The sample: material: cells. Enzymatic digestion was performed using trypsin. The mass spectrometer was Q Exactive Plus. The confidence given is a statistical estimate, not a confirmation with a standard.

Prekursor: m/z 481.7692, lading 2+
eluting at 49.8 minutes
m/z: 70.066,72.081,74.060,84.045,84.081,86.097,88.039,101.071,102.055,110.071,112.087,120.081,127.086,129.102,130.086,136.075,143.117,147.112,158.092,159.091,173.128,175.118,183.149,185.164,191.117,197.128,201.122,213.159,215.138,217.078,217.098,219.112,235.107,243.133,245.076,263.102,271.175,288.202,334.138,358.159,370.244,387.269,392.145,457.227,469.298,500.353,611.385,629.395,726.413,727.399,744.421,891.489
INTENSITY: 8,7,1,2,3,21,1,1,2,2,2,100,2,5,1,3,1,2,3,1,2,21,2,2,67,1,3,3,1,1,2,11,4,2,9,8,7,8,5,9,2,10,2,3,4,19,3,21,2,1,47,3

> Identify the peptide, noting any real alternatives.
AFDELVLR - very strong

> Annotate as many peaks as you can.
[(175.118, "y1"), (288.202, "y2"), (387.269, "y3"), (500.353, "y4"), (629.395, "y5"), (744.421, "y6"), (891.489, "y7"), (219.112, "b2"), (334.138, "b3"), (158.092, "y1-NH3"), (271.175, "y2-NH3"), (370.244, "y3-NH3"), (611.385, "y5-H2O"), (726.413, "y6-H2O"), (727.399, "y6-NH3"), (191.117, "a2"), (185.164, "internal LV-CO"), (213.159, "internal LV"), (215.138, "internal EL-CO"), (235.107, "internal FD-CO"), (243.133, "internal EL"), (245.076, "internal DE"), (263.102, "internal FD"), (358.159, "internal DEL"), (392.145, "internal FDE"), (457.227, "internal DELV"), (72.081, "imm. V"), (84.045, "imm. E-H2O"), (86.097, "imm. L/I"), (88.039, "imm. D"), (102.055, "imm. E"), (112.087, "imm. R-NH3"), (120.081, "imm. F")]

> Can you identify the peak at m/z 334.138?
Assignment for m/z 334.138: b3, i.e. the first 3 residues (AFD), charge 1+.

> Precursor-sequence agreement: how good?
The computed m/z is 481.7689; the error is therefore +0.6 ppm.

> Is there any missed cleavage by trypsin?
Zero.

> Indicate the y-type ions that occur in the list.
y1, y2, y3, y4, y5, y6 and y7.